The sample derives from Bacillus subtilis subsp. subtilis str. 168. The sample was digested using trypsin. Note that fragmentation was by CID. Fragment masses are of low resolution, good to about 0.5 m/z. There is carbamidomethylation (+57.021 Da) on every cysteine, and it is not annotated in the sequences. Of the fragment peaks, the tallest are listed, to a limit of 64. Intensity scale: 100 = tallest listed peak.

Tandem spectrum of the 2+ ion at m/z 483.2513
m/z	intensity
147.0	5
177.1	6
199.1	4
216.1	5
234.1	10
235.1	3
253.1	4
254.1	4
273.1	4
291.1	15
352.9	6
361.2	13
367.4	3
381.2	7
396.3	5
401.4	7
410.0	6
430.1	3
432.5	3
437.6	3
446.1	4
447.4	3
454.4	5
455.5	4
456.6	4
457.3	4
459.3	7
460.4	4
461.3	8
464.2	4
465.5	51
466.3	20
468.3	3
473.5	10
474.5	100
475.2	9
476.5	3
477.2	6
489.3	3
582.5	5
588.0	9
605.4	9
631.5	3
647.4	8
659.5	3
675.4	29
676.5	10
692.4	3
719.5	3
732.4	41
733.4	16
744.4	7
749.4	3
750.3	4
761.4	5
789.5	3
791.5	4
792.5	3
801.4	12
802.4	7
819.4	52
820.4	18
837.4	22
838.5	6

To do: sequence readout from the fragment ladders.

A precursor at m/z 483.2513 with charge 2+ means a neutral mass of 964.488 Da.

Starting from water plus a proton (19.018), the y series reads from the C-terminus:
y1 147.0: +128.0 = K/Q
y2 234.1: +87.1 = S
y3 291.1: +57.0 = G
y4 477.2: +186.1 = W
y5 605.4: +128.2 = K/Q
y6 761.4: +156.0 = R
What is left from the last y ion to MH+: 204.1 = a gap that may be F + G, or G + M(+15.99) (this step gives no order)

b ions in order from the N-terminus, measured from a proton (1.007):
b(n) 361.2: +360.2 = residues left unassigned
b(n) 489.3: +128.1 = K/Q
b(n) 675.4: +186.1 = W
b(n) 732.4: +57.0 = G
b(n) 819.4: +87.0 = S
Difference between MH+ less water and the last b ion: 128.1 = K/Q

Result: [gap 204.1]R(K/Q)WGS(K/Q), incomplete where a mass is shown.

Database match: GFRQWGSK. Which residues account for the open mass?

Gap 204.1 -> GF (204.090)
Its calculated mass is 964.488 Da, and the precursor gives 964.488.

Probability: 99%
Ion assignments:
- y1, 147.0
- y2, 234.1
- y3, 291.1
- y4, 477.2
- y5, 605.4
- y6, 761.4
- b3, 361.2
- b4, 489.3
- b5, 675.4
- b6, 732.4
- b7, 819.4
- y4-H2O, 459.3
- y6-NH3, 744.4
- b7-H2O, 801.4
- a2, 177.1
- prec-H2O^2+, 474.5
- b5 iso1, 676.5
- b6 iso1, 733.4
- b7 iso1, 820.4